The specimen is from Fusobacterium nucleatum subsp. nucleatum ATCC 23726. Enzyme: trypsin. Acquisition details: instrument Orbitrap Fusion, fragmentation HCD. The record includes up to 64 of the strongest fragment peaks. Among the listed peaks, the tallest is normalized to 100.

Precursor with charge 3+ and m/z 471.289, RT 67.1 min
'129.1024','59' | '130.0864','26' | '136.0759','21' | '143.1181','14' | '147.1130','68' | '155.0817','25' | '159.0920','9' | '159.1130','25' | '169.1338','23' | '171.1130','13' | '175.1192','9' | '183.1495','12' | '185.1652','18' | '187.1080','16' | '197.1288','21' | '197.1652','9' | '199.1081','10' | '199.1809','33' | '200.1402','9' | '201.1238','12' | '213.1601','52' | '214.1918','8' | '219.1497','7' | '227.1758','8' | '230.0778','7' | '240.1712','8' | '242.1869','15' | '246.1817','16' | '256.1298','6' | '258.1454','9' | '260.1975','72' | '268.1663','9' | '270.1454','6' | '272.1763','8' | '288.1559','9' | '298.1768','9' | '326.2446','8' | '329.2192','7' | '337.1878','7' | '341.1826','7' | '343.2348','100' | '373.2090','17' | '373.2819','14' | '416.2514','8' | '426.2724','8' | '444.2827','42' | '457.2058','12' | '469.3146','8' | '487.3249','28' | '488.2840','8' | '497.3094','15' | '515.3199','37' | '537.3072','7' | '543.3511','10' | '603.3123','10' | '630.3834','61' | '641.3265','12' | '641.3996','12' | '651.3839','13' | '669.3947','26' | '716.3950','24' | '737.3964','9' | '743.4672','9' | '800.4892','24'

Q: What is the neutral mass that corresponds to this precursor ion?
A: 1410.845 Da, calculated as (m/z − 1.00728) × 3.

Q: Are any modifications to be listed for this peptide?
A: None to report.

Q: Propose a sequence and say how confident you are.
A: KISSVPGISVTPVK
Reliability: 0.99

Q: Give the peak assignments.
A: 343.23 [y3]; 147.11 [y1]; 630.38 [y6]; 129.10 [y1-H2O]; 444.28 [y4]; 515.32 [b5]; 487.32 [a5]; 669.39 [b7]; 130.09 [y1-NH3]; 155.08 [int PG]; 159.11 [int SV-CO]; 800.49 [y8]; 169.13 [int VP-CO]; 197.13 [int VP]; 187.11 [int SV]; 246.18 [y2]; 242.19 [b2]; 497.31 [b5-H2O]; 143.12 [int GI-CO]; 651.38 [b7-H2O]; 171.11 [int GI]; 641.40 [a7]; 201.12 [int IS]; 543.35 [y5]; 199.11 [int TP]; 288.16 [int ISS]; 258.15 [int GIS]; 298.18 [b6-NH3 2+]; 268.17 [int PGI]; 743.47 [y7]; 214.19 [a2]; 416.25 [b4]; 426.27 [y4-H2O]; 272.18 [y5 2+]; 341.18 [int SVPG]; 329.22 [b3]; 270.15 [int ISS-H2O]

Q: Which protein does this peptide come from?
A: OmpA family protein (HMPREF0397_0908, D5RCH3), residues 83 to 96.

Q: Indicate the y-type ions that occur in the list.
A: y1, y2, y3, y4, y5, y6, y7 and y8.

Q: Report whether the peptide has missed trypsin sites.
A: Cleavage did not occur after K1; the total is 1.

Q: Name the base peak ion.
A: Assignment for m/z 343.2348: y3, i.e. the last 3 residues (PVK), charge 1+.